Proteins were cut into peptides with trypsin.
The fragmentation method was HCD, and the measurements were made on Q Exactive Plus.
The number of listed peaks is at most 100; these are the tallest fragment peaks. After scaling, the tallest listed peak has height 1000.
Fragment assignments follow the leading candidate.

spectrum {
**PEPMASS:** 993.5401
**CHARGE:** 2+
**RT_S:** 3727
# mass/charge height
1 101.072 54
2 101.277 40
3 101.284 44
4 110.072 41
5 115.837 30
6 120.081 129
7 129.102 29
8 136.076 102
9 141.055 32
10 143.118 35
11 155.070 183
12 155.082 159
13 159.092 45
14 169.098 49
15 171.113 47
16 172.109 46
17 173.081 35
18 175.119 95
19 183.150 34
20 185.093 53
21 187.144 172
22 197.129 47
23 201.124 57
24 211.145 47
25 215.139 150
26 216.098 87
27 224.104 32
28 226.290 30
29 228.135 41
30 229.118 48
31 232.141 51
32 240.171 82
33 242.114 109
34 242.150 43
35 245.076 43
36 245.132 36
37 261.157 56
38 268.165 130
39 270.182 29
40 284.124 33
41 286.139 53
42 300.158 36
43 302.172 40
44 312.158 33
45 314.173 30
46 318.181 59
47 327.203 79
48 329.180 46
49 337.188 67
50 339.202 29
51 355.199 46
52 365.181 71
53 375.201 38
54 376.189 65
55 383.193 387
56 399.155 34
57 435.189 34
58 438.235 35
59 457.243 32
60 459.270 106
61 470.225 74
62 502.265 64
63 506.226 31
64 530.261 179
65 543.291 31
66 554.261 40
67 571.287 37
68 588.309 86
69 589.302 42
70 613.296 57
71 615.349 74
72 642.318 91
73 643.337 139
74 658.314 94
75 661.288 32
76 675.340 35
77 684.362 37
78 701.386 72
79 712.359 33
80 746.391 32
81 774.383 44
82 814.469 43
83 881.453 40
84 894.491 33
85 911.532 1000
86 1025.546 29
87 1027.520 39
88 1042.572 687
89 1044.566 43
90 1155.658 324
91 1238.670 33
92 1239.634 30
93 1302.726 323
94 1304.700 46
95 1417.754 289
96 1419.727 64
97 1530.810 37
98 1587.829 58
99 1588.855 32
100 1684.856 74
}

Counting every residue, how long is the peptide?
The peptide is 18 residues long.

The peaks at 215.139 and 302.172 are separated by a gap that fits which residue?
gap=87.033; residue=serine (S); residue mass=87.032

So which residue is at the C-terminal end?
Arginine, i.e. R.

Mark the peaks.
175.12 is y1 +R, 232.14 is y2 +G, 459.27 is y4 +NI, 588.31 is y5 +E, 911.53 is y8 +PII, 1042.57 is y9 +M, 1155.66 is y10 +I, 1302.73 is y11 +F, 1417.75 is y12 +D, 215.14 is b2 +TL, 302.17 is b3 +S, 684.36 is b7, 571.29 is y5-NH3, 1025.55 is y9-NH3, 197.13 is b2-H2O, 438.24 is b5-H2O, 187.14 is a2, 143.12 is int GL-CO, 155.08 is int PG, 171.11 is int GL, 183.15 is int PI-CO, 185.09 is int SP, 201.12 is int LS, 211.15 is int PI, 224.10 is int SPG-H2O, 228.14 is int NI, 229.12 is int LD, 242.11 is int SPG, 245.13 is int IM, 268.17 is int PGL, 286.14 is int GLD, 355.20 is int LSPG, 376.19 is int LDF, 383.19 is int PGLD, 530.26 is int PGLDF, 120.08 is immonium F

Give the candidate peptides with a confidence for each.
* TLSPGLDFIMPIIENIGR (0.99)

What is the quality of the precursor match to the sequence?
Error in ppm: 0.0 (calculated m/z 993.5401).